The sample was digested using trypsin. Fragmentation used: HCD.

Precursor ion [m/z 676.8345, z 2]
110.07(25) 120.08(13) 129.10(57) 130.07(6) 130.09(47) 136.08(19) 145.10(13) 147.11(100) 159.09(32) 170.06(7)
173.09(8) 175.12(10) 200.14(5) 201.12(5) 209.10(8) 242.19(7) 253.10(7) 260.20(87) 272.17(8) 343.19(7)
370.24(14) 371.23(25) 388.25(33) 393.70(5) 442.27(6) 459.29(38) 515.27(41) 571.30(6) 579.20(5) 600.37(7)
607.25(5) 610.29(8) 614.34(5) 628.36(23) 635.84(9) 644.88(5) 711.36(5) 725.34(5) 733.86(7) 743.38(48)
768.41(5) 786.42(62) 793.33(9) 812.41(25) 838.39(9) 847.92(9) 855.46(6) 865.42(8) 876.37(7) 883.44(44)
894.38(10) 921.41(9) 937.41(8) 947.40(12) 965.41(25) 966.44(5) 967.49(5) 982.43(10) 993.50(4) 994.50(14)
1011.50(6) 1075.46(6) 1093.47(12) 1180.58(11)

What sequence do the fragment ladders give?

The precursor, m/z 676.8345 with charge state 2+, has neutral mass 1351.654 Da.

From the C-terminus, the y series, with water plus one proton (19.018) as its origin:
y1 147.11: +128.09 = K
y2 260.20: +113.09 = L/I
y3 388.25: +128.05 = Q
y4 459.29: +71.04 = A
y5 610.29: +151.00 = C(+47.98)
y7 838.39: +228.10 = a gap that may be D + L/I, or E + V, or M + P, or N + N (this step gives no order)
y8 994.50: +156.11 = R
y9 1180.58: +186.08 = W
What is left from the last y ion to MH+: 172.08 = a gap that may be A + T (this step gives no order)

b ions in order from the N-terminus, measured from a proton (1.007):
b2 173.09: +172.08 = a gap that may be A + T (this step gives no order)
b4 515.27: +342.18 = a gap that may be R + W (this step gives no order)
b5 628.36: +113.09 = L/I
b6 743.38: +115.02 = D
b7 894.38: +151.00 = C(+47.98)
b8 965.41: +71.03 = A
b9 1093.47: +128.06 = Q
The whole peptide (MH+ - H2O) lies 241.18 above the last b ion, matching a gap that may be K + L/I (this step gives no order)

Combined: [gap 172.08]WRLDC(triox)AQLK. These steps give only the mass of each gap. Leu and Ile weigh the same, so both are written L.

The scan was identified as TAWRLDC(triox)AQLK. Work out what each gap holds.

TA weighs 172.085, for the gap of 172.08.
Total: 1351.655 Da calculated, 1351.654 Da from the precursor.

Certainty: strong, 90%
What each peak is: 147.11 -> y1+ +K; 260.20 -> y2+ +L; 388.25 -> y3+ +Q; 459.29 -> y4+ +A; 610.29 -> y5+ +C(triox); 838.39 -> y7+ +LD; 994.50 -> y8+ +R; 1180.58 -> y9+ +W; 173.09 -> b2+ +TA; 515.27 -> b4+ +WR; 628.36 -> b5+ +L; 743.38 -> b6+ +D; 894.38 -> b7+ +C(triox); 965.41 -> b8+ +A; 1093.47 -> b9+ +Q; 129.10 -> y1-H2O+; 130.09 -> y1-NH3+; 242.19 -> y2-H2O+; 370.24 -> y3-H2O+; 371.23 -> y3-NH3+; 442.27 -> y4-NH3+; 876.37 -> b7-H2O+; 947.40 -> b8-H2O+; 1075.46 -> b9-H2O+; 145.10 -> a2+; 600.37 -> a5+; 343.19 -> internal WR; 571.30 -> internal WRLD; 159.09 -> Imm-W